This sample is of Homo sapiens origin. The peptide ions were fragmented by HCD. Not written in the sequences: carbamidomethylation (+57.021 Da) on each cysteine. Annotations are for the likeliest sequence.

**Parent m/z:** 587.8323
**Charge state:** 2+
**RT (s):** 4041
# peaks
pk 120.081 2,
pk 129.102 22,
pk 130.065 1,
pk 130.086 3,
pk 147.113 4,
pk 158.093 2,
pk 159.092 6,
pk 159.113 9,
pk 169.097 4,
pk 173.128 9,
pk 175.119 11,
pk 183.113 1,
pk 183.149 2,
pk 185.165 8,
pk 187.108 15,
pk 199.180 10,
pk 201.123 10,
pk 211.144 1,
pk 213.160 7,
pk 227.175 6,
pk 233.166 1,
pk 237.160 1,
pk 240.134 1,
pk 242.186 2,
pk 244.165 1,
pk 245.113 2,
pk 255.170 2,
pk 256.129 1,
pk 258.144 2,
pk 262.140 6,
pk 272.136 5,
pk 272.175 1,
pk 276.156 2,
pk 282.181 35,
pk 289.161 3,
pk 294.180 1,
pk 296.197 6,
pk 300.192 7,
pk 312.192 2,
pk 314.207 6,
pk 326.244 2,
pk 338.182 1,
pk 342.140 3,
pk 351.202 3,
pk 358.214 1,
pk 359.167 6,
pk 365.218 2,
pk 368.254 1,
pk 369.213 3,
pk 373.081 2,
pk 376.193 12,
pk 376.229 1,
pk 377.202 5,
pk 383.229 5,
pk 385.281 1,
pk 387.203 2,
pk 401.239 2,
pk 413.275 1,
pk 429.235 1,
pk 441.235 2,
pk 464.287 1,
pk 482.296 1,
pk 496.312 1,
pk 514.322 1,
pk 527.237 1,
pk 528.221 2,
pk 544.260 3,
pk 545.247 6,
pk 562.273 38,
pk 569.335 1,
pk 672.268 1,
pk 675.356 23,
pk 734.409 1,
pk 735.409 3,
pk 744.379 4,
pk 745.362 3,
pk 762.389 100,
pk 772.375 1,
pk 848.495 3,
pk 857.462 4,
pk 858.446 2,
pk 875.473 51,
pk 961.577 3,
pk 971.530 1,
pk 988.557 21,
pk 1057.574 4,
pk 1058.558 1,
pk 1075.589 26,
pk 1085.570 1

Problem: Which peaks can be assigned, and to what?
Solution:
y1 +R	175.119
y2 +N	289.161
y3 +S	376.193
y4 +W	562.273
y5 +L	675.356
y5^2+	338.182
y6 +S	762.389
y7 +L	875.473
y8 +L	988.557
y9 +S	1075.589
b2 +VS	187.108
b3 +L	300.192
b4 +L	413.275
y1-NH3	158.093
y2-NH3	272.136
y3-NH3	359.167
y4-H2O	544.260
y4-NH3	545.247
y6-H2O	744.379
y6-NH3	745.362
y7-H2O	857.462
y7-NH3	858.446
y7-H2O^2+	429.235
y8-NH3	971.530
y9-H2O	1057.574
y9-NH3	1058.558
b2-H2O	169.097
b3-H2O	282.181
b5-H2O	482.296
a2	159.113
a4	385.281
internal-SL-CO	173.128
internal-SL-H2O	183.113
internal-LL-CO	199.180
internal-SL	201.123
internal-LL	227.175
internal-SLL-H2O	296.197
internal-SLL	314.207
internal-SLW	387.203
internal-SLLS	401.239
immonium W	159.092

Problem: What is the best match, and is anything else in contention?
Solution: VSLLSLWSNR
Confidence in the match: firm

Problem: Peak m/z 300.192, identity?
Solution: m/z 300.192 is due to b3, that is, the first 3 residues (VSL), charge 1+.